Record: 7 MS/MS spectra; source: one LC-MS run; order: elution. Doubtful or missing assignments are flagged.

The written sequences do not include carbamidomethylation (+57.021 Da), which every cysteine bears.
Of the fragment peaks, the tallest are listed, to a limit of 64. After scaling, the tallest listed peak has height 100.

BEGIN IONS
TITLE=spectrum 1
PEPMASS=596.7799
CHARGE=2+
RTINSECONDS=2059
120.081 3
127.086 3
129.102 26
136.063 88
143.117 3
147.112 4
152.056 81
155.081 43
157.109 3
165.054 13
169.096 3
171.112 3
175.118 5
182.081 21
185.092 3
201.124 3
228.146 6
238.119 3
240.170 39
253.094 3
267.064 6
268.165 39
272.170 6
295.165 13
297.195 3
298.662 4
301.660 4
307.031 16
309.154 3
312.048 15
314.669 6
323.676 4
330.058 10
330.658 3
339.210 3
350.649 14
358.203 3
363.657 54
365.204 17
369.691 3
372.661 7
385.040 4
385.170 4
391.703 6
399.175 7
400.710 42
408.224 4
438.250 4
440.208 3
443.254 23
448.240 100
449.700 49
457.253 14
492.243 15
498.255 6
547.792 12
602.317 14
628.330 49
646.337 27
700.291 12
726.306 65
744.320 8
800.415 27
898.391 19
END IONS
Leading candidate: RAHT[+79.9663]PTPGIY (98%)
Modifications: phosphorylation on T4 | Calculated mass: 1191.5438 Da | Precursor error: +1.2 ppm | Cleavages seen: 5 of 9
Marked peaks: 182.081 [y1], 295.165 [y2], 228.146 [b2], 365.204 [b3], 744.320 [b6], 372.661 [b6++], 898.391 [b8], 449.700 [b8++], 448.240 [b4-H3PO4], 646.337 [b6-H3PO4], 726.306 [b6-H2O], 323.676 [b6-H3PO4++], 363.657 [b6-H2O++], 800.415 [b8-H3PO4], 400.710 [b8-H3PO4++], 457.253 [b9-H3PO4++], 547.792 [precursor-H3PO4++], 127.086 [internal-PG-CO], 143.117 [internal-GI-CO], 155.081 [internal-PG], 171.112 [internal-GI], 268.165 [internal-PGI]

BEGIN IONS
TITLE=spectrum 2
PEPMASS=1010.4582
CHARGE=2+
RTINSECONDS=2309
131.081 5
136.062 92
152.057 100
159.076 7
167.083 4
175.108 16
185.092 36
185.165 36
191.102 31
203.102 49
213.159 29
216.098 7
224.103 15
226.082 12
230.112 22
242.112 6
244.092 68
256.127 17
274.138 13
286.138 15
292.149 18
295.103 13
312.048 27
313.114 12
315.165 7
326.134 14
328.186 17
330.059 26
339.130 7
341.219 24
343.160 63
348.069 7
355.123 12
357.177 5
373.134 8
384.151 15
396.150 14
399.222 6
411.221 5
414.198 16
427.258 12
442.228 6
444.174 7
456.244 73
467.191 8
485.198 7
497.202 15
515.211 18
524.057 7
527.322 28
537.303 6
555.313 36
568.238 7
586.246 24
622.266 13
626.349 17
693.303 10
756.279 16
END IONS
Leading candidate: LVQDVANNTNEEAGDGTTTA (90%)
Modifications: none | Calculated mass: 2018.9029 Da | Precursor error: -0.5 ppm | Cleavages seen: 9 of 19
Marked peaks: 191.102 [y2], 292.149 [y3], 622.266 [y7], 693.303 [y8], 213.159 [b2], 341.219 [b3], 456.244 [b4], 555.313 [b5], 626.349 [b6], 274.138 [y3-H2O], 537.303 [b5-H2O], 185.165 [a2], 244.092 [internal-AGD], 286.138 [internal-DVA], 343.160 [internal-VQD], 355.123 [internal-NEE-H2O], 373.134 [internal-NEE], 414.198 [internal-QDVA], 442.228 [internal-VQDV], 444.174 [internal-NEEA]

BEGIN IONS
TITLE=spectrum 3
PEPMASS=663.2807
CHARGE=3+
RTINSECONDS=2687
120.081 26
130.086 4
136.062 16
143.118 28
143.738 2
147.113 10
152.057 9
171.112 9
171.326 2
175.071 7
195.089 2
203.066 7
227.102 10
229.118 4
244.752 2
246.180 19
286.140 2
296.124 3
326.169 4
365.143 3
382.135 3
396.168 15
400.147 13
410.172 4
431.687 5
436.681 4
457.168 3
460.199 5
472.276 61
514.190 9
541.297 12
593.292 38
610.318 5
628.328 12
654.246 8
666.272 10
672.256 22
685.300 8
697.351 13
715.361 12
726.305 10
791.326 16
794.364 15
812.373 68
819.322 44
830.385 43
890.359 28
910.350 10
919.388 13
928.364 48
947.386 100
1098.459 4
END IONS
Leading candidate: MMHGGTGFAGIDSSS[+79.9663]PEVK (90%) / MMHGGTGFAGIDSS[+79.9663]SPEVK (10%)
Modifications: phosphorylation on S15 | Calculated mass: 1986.8217 Da | Precursor error: -0.7 ppm | Cleavages seen: 12 of 18
Marked peaks, assuming the first: 147.113 [y1], 246.180 [y2], 472.276 [y4], 726.305 [y6], 928.364 [y8], 1098.459 [y10], 400.147 [b3], 457.168 [b4], 514.190 [b5], 672.256 [b7], 819.322 [b8], 410.172 [b8++], 890.359 [b9], 947.386 [b10], 130.086 [y1-NH3], 541.297 [y5-H3PO4], 628.328 [y6-H3PO4], 715.361 [y7-H3PO4], 830.385 [y8-H3PO4], 910.350 [y8-H2O], 382.135 [b3-H2O], 654.246 [b7-H2O], 436.681 [b9-H2O++], 666.272 [b14-H2O++], 791.326 [a8], 919.388 [a10], 143.118 [internal-GI-CO], 171.112 [internal-GI], 175.071 [internal-SS], 195.089 [internal-HG], 203.066 [internal-DS], 227.102 [internal-PE], 229.118 [internal-ID], 286.140 [internal-GID], 326.169 [internal-PEV], 120.081 [immonium F]

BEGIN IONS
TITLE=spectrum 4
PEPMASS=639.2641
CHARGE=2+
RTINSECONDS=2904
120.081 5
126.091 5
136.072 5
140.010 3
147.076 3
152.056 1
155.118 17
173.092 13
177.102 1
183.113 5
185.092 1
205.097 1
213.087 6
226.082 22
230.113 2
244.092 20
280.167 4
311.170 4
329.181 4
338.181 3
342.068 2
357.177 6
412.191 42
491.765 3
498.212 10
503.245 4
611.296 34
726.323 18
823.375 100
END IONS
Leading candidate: SSS[+79.9663]LPDICYR (80%) / SS[+79.9663]SLPDICYR (15%) / S[+79.9663]SSLPDICYR (5%)
Marked peaks, assuming the first: 338.181 [y2], 498.212 [y3], 611.296 [y4], 726.323 [y5], 823.375 [y6], 412.191 [y6++], 342.068 [b3], 503.245 [y8-H3PO4++], 244.092 [b3-H3PO4], 357.177 [b4-H3PO4], 147.076 [a2], 185.092 [internal-PD-CO], 213.087 [internal-PD]

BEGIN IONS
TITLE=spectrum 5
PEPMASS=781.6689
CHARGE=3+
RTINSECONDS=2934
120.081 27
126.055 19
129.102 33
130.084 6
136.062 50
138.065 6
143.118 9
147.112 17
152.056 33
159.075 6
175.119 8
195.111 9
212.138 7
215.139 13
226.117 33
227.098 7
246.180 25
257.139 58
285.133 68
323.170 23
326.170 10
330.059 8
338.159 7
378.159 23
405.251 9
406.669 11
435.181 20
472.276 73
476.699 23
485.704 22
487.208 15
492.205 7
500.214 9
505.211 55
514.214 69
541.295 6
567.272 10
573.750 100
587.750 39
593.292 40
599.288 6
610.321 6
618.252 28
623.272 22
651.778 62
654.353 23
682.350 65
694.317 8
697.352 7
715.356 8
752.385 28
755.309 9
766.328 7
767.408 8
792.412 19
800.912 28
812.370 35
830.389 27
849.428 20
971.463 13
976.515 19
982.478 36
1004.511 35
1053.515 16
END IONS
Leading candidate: HFAMMHGGTGFAGIDSSS[+79.9663]PEVK (80%) / HFAMMHGGTGFAGIDS[+79.9663]SSPEVK (10%) / HFAMMHGGTGFAGIDSS[+79.9663]SPEVK (5%)
Marked peaks, assuming the first: 147.112 [y1], 246.180 [y2], 472.276 [y4], 766.328 [y15++], 285.133 [b2], 487.208 [b4], 618.252 [b5], 755.309 [b6], 378.159 [b6++], 406.669 [b7++], 435.181 [b8++], 485.704 [b9++], 514.214 [b10++], 587.750 [b11++], 623.272 [b12++], 651.778 [b13++], 129.102 [y1-H2O], 541.295 [y5-H3PO4], 715.356 [y7-H3PO4], 830.389 [y8-H3PO4], 338.159 [b3-H2O], 476.699 [b9-H2O++], 505.211 [b10-H2O++], 257.139 [a2], 159.075 [internal-GT], 326.170 [internal-PEV], 120.081 [immonium F]

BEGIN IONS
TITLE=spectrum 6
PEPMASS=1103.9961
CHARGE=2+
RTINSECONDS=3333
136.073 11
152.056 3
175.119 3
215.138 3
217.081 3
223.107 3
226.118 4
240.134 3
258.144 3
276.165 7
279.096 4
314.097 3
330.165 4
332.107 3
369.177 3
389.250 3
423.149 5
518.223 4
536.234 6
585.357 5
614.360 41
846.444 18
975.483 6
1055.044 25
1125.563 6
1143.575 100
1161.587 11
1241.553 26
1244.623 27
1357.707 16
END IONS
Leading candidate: LGSYDSELTPAEYS[+79.9663]PQLTR (98%)
Modifications: phosphorylation on S14 | Calculated mass: 2205.9831 Da | Precursor error: -2.5 ppm | Cleavages seen: 7 of 18
Marked peaks: 175.119 [y1], 276.165 [y2], 389.250 [y3], 614.360 [y5], 1241.553 [y10], 258.144 [b3], 536.234 [b5], 846.444 [y7-H3PO4], 975.483 [y8-H3PO4], 1143.575 [y10-H3PO4], 1244.623 [y11-H3PO4], 1357.707 [y12-H3PO4], 240.134 [b3-H2O], 518.223 [b5-H2O], 215.138 [internal-LT], 217.081 [internal-SE], 226.118 [internal-PQ], 279.096 [internal-YD], 314.097 [internal-DSE-H2O], 330.165 [internal-SEL], 332.107 [internal-DSE], 423.149 [internal-GSYD]

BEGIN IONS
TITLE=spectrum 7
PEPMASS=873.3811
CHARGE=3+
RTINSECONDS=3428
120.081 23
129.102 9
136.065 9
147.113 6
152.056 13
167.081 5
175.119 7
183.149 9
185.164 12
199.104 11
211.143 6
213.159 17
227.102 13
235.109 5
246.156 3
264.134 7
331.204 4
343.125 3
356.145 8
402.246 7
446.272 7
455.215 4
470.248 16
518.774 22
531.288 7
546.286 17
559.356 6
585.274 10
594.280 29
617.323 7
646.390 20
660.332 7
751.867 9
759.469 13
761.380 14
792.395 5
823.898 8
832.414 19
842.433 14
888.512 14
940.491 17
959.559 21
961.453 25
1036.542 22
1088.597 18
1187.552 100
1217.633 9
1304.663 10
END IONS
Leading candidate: DSSCKT[+79.9663]PEVSFLPEEATEEAGVR (40%) / DSSCKTPEVS[+79.9663]FLPEEATEEAGVR (20%) / DS[+79.9663]SCKTPEVSFLPEEATEEAGVR (15%) / DSS[+79.9663]CKTPEVSFLPEEATEEAGVR (15%)
Marked peaks, assuming the first: 175.119 [y1], 331.204 [y3], 402.246 [y4], 531.288 [y5], 660.332 [y6], 761.380 [y7], 832.414 [y8], 961.453 [y9], 1187.552 [y11], 594.280 [y11++], 585.274 [y11-H2O++], 356.145 [internal-PEE], 120.081 [immonium F]

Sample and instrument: The material is from Homo sapiens. Experimental condition: material: cancer cell line. The protein sample was treated with trypsin for digestion. Tandem mass spectra were obtained on Q Exactive Plus.